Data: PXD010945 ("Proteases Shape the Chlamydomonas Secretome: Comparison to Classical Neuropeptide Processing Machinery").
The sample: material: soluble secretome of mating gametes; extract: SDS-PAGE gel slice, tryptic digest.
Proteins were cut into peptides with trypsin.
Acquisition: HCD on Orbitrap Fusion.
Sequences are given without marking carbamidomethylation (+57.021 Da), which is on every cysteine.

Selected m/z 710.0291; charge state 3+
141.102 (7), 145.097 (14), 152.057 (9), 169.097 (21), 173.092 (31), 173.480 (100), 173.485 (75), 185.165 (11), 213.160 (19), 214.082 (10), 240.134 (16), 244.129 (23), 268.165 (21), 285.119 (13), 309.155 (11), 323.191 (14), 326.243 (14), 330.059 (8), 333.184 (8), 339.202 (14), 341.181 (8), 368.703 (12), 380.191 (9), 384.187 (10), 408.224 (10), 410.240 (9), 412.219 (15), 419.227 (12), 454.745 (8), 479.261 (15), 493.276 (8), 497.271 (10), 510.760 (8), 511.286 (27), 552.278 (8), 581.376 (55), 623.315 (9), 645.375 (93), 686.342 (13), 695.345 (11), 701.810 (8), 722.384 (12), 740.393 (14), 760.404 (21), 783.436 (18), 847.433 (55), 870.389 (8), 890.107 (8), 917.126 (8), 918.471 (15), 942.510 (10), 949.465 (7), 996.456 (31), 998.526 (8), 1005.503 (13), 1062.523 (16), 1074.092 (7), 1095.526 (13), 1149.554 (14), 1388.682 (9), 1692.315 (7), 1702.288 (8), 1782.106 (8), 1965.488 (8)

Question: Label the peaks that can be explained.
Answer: y5 645.375; y5 2+ 323.191; y6 +D 760.404; y7 +S 847.433; y8 +A 918.471; y9 +S 1005.503; y10 +G 1062.523; y11 +S 1149.554; y14 +PAA 1388.682; b2 +TA 173.092; b3 +A 244.129; b4 +P 341.181; b5 +A 412.219; b6 +V 511.286; b9 +ASA 740.393; y5-CH4SO 581.376; y7-CH4SO 783.436; y10-CH4SO 998.526; b6-H2O 493.276; b9-H2O 722.384; a2 145.097; AAP internal 240.134; PAV internal 268.165; APAV internal 339.202; PAASG internal 384.187; PAVASA internal 497.271

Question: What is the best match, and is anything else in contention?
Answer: {"TAAPAVASAPAASGSASDPLM[+15.9949]LR": "98%"}